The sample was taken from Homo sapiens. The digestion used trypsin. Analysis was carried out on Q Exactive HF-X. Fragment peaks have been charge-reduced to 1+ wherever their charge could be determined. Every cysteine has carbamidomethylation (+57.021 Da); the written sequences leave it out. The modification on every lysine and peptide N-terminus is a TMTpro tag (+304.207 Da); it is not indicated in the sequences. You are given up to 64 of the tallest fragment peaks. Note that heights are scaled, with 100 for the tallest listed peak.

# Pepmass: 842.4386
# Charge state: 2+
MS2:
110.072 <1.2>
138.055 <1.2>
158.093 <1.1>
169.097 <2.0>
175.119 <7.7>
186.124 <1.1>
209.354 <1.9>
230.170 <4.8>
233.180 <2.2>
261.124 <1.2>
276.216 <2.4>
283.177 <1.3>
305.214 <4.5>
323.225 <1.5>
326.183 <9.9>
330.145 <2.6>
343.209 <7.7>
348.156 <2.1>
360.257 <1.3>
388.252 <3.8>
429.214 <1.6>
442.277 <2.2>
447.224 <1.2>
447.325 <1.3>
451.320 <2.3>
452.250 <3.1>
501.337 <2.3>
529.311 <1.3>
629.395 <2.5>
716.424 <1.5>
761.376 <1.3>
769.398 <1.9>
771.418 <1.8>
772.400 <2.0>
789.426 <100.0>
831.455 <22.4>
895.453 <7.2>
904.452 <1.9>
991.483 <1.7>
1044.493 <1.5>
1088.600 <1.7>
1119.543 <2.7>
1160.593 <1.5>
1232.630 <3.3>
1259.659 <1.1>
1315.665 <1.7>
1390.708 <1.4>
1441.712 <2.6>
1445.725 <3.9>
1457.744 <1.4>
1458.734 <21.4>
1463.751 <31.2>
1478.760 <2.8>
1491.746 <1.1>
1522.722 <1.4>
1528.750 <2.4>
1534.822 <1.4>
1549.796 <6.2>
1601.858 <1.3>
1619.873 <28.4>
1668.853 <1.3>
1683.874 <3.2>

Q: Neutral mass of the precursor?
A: 1682.863 Da, which is the difference m/z − 1.00728 multiplied by 2.

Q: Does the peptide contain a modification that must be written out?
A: Yes, the peptide has oxidation on M1.

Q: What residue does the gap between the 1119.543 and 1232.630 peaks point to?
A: The gap is 113.087, which matches leucine or isoleucine (L/I), residue mass 113.084.

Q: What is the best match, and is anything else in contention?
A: M[+15.9949]LQSDPYSVPAR, 99%

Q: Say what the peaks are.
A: y1-NH3 158.093, internal-PA 169.097, y1 175.119, internal-PY 261.124, intact tag 305.214, y3-NH3 326.183, internal-PYS-H2O 330.145, y3 343.209, internal-PYS 348.156, y4 442.277, internal-PYSV 447.224, b1 452.250, b2-CH4SO 501.337, y5 529.311, b3-CH4SO 629.395, b4-CH4SO 716.424, y7-H2O 771.418, y7-NH3 772.400, y7 789.426, b5-CH4SO 831.455, b5 895.453, y8 904.452, y9 991.483, y10 1119.543, y11 1232.630, b11-H2O 1491.746, precursor 1683.874